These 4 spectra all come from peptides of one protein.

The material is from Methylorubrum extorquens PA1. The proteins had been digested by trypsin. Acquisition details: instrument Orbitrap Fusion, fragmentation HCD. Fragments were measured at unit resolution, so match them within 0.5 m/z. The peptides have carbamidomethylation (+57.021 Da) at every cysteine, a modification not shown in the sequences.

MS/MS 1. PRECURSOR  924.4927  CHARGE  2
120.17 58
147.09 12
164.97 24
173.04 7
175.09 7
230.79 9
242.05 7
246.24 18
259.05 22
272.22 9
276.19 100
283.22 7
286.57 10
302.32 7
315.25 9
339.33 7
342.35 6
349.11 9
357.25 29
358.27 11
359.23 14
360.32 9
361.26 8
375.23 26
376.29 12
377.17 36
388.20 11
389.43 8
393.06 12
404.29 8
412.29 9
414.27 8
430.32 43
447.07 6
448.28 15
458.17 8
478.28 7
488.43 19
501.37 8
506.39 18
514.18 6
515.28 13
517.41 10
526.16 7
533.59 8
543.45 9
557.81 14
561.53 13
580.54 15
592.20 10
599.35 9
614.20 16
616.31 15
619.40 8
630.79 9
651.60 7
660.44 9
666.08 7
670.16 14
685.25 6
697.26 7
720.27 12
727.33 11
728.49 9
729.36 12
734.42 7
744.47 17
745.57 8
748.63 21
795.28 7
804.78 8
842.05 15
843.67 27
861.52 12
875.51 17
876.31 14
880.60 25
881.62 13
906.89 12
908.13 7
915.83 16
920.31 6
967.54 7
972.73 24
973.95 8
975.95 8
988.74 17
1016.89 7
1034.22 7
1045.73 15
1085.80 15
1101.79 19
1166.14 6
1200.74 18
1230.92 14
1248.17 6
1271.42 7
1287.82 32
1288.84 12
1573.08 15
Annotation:
- 147.09: y1
- 246.24: y2
- 375.23: y3
- 488.43: y4
- 616.31: y5
- 744.47: y6
- 843.67: y7
- 972.73: y8
- 1085.80: y9
- 1200.74: y10
- 1287.82: y11
- 1573.08: y14
- 276.19: b2
- 377.17: b3
- 448.28: b4
- 561.53: b5
- 357.25: y3-18
- 599.35: y5-17
- 259.05: b2-17
- 359.23: b3-18
- 430.32: b4-18
- 349.11: a3
- 543.45: b5-18 or y9^2
- 915.83: precursor-18^2
- 1288.84: y11 13C
First choice: FQTAISDLEVQQIEVK (confidence 99%)

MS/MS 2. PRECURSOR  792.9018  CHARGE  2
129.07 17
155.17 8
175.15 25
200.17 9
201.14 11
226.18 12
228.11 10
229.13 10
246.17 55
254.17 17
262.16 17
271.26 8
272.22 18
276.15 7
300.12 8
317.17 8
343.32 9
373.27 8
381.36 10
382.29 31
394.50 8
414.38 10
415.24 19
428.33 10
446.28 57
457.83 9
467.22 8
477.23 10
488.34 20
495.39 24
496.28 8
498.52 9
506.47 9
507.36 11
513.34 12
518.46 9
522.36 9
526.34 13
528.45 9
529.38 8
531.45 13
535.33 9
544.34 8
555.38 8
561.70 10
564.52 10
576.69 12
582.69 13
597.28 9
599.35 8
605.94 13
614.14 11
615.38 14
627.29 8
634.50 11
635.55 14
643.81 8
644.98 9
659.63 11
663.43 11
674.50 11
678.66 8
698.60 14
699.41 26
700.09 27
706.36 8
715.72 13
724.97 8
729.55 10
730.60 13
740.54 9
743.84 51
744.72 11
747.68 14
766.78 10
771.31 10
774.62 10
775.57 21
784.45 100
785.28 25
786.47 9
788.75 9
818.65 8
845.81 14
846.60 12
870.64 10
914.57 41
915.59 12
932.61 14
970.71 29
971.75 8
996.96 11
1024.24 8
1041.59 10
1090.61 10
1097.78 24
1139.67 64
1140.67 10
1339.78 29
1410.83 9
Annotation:
- 175.15: y1
- 246.17: y2
- 446.28: y4
- 674.50: y6
- 1097.78: y10
- 627.29: y11^2
- 488.34: b4
- 1139.67: b10
- 1339.78: b12
- 1410.83: b13
- 428.33: y4-18
- 544.34: y5-17
- 155.17: b2-17
- 698.60: b6 or y12-18^2
- 1140.67: b10 13C
First choice: NGCRPINVLDAEAR (confidence 99%)

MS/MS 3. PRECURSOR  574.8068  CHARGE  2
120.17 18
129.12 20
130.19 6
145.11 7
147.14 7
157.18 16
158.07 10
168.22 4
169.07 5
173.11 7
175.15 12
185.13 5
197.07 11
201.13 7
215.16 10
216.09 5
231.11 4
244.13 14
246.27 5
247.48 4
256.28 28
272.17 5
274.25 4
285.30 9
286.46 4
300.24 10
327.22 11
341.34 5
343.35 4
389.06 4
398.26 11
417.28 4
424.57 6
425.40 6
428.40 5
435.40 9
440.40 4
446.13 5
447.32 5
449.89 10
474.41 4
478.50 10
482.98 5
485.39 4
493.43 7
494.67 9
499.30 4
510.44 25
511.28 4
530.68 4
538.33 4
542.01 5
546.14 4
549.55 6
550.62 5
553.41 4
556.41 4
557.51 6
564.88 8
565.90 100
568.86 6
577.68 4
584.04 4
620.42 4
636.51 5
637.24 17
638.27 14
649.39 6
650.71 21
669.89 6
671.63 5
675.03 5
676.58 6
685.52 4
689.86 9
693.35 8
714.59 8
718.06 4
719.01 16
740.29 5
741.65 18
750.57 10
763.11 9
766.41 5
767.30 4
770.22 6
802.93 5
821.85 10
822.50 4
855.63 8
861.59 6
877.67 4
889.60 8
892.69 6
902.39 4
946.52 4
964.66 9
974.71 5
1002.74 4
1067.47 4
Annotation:
- 175.15: y1
- 435.40: y3
- 693.35: y5
- 510.44: y8^2
- 300.24: b3
- 157.18: y1-18
- 417.28: y3-18
- 215.16: a2
- 272.17: a3
- 565.90: precursor-18^2
- 120.17: immonium F
First choice: ELGREEFLR (confidence 95%)

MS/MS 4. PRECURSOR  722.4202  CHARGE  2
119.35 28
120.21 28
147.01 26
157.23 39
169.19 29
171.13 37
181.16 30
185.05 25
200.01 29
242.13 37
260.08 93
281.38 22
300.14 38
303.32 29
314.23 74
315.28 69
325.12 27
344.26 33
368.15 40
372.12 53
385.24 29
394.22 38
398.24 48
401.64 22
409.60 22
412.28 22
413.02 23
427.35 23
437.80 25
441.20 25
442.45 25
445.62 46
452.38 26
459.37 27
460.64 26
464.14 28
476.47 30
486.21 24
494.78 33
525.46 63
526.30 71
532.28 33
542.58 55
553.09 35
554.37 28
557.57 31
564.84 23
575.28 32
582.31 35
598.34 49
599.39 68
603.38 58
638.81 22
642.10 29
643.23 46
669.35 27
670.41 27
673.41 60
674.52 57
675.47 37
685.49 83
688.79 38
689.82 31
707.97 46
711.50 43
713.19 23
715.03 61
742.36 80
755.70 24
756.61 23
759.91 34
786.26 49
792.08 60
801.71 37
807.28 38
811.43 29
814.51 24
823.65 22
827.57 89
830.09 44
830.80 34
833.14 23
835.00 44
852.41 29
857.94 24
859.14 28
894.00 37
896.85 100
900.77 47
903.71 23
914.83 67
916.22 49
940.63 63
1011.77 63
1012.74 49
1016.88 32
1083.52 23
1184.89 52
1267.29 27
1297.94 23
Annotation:
- 147.01: y1
- 260.08: y2
- 685.49: y6
- 827.57: y8
- 940.63: y9
- 1011.77: y10
- 1184.89: b12
- 1297.94: b13
- 344.26: b3-18
- 486.21: b5-18
- 599.39: b6-18
- 476.47: a5
- 1012.74: y10 13C
First choice: FTLAALAAPGRDIK (confidence 99%)

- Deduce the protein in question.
  Valine--tRNA ligase (valS, A0AAX3WGP4).

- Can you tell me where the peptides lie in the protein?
  ELGREEFLR (107-115), FQTAISDLEVQQIEVK (182-197), NGCRPINVLDAEAR (295-308), FTLAALAAPGRDIK (573-586).

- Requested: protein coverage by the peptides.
  A total of 53 of 906 residues (6%).